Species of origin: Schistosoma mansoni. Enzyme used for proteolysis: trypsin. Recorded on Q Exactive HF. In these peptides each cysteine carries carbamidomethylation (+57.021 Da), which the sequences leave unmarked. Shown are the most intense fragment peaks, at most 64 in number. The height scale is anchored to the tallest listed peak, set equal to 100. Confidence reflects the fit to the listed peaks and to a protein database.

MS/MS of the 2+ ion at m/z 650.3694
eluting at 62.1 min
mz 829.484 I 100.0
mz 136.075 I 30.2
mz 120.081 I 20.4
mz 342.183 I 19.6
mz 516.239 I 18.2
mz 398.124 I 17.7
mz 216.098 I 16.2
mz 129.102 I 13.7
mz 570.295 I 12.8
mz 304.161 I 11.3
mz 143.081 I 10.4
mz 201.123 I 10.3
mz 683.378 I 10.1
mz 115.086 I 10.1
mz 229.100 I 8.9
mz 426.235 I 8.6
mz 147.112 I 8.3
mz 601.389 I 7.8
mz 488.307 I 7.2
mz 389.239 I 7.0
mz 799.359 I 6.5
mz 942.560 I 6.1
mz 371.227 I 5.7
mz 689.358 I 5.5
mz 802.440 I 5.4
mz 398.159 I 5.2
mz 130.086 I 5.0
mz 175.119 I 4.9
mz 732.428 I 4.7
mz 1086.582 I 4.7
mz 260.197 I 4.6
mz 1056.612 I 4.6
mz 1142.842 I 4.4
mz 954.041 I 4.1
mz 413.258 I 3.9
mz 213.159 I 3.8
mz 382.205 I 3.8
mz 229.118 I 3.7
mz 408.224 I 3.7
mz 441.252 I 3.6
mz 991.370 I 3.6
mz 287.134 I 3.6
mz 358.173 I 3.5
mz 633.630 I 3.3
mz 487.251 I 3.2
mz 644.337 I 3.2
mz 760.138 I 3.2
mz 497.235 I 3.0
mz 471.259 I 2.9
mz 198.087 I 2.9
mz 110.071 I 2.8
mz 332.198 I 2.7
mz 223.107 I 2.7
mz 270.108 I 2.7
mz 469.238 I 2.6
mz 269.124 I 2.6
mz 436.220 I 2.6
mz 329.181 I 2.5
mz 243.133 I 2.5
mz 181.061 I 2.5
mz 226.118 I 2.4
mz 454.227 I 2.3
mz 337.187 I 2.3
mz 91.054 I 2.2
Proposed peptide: AATNLPMLVELK, 0.99
Modified residues: none
Formula: C58H102N14O17S
Theoretical neutral mass: 1298.7268 Da
Explained intensity: 53%
Bond coverage: 10 of 11
Observed mass: 1298.724 Da
Assignments:
mz 829.484 I 100.0 annotation y7
mz 136.075 I 30.2 annotation none
mz 120.081 I 20.4 annotation none
mz 342.183 I 19.6 annotation int(LPM)
mz 516.239 I 18.2 annotation none
mz 398.124 I 17.7 annotation none
mz 216.098 I 16.2 annotation none
mz 129.102 I 13.7 annotation y1-H2O
mz 570.295 I 12.8 annotation int(PMLVE)
mz 304.161 I 11.3 annotation none
mz 143.081 I 10.4 annotation b2
mz 201.123 I 10.3 annotation none
mz 683.378 I 10.1 annotation int(PMLVEL)
mz 115.086 I 10.1 annotation a2
mz 229.100 I 8.9 annotation none
mz 426.235 I 8.6 annotation int(TNLP)
mz 147.112 I 8.3 annotation y1
mz 601.389 I 7.8 annotation y5
mz 488.307 I 7.2 annotation y4
mz 389.239 I 7.0 annotation y3
mz 799.359 I 6.5 annotation none
mz 942.560 I 6.1 annotation y8
mz 371.227 I 5.7 annotation y3-H2O
mz 689.358 I 5.5 annotation none
mz 802.440 I 5.4 annotation none
mz 398.159 I 5.2 annotation none
mz 130.086 I 5.0 annotation y1-NH3
mz 175.119 I 4.9 annotation none
mz 732.428 I 4.7 annotation y6
mz 1086.582 I 4.7 annotation none
mz 260.197 I 4.6 annotation y2
mz 1056.612 I 4.6 annotation y9
mz 1142.842 I 4.4 annotation none
mz 954.041 I 4.1 annotation none
mz 413.258 I 3.9 annotation none
mz 213.159 I 3.8 annotation none
mz 382.205 I 3.8 annotation none
mz 229.118 I 3.7 annotation none
mz 408.224 I 3.7 annotation none
mz 441.252 I 3.6 annotation int(PMLV)
mz 991.370 I 3.6 annotation none
mz 287.134 I 3.6 annotation int(ATN)
mz 358.173 I 3.5 annotation b4
mz 633.630 I 3.3 annotation none
mz 487.251 I 3.2 annotation none
mz 644.337 I 3.2 annotation none
mz 760.138 I 3.2 annotation none
mz 497.235 I 3.0 annotation none
mz 471.259 I 2.9 annotation b5
mz 198.087 I 2.9 annotation none
mz 110.071 I 2.8 annotation none
mz 332.198 I 2.7 annotation none
mz 223.107 I 2.7 annotation none
mz 270.108 I 2.7 annotation none
mz 469.238 I 2.6 annotation none
mz 269.124 I 2.6 annotation int(ATN-H2O)
mz 436.220 I 2.6 annotation none
mz 329.181 I 2.5 annotation int(TNL)
mz 243.133 I 2.5 annotation none
mz 181.061 I 2.5 annotation none
mz 226.118 I 2.4 annotation b3-H2O
mz 454.227 I 2.3 annotation b5-NH3
mz 337.187 I 2.3 annotation none
mz 91.054 I 2.2 annotation none